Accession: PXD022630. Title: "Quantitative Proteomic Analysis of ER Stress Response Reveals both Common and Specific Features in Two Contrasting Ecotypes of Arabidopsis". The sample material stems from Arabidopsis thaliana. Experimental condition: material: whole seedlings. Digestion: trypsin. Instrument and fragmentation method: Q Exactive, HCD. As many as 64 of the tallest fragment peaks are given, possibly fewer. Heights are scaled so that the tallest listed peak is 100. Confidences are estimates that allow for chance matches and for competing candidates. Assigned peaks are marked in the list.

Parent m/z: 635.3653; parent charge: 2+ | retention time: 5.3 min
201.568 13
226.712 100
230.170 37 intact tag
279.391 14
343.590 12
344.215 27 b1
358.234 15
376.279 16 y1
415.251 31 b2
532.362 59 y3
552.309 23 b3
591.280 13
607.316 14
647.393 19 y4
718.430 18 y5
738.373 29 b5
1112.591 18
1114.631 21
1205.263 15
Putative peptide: (+229.16)-NAHAN(+0.98)GVK(+229.16) [99%]
Mods: a TMT 6/10/11-plex tag on the N-terminus, deamidation on N5 and a TMT 6/10/11-plex tag on K8
Elemental formula: C49[13C]8H94N14[15N]2O16
Mass error: -6.5 ppm
Bond coverage: 6 of 7
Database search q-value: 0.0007
Observed mass: 1268.716 Da
Residues whose order the peaks leave open: G6-V7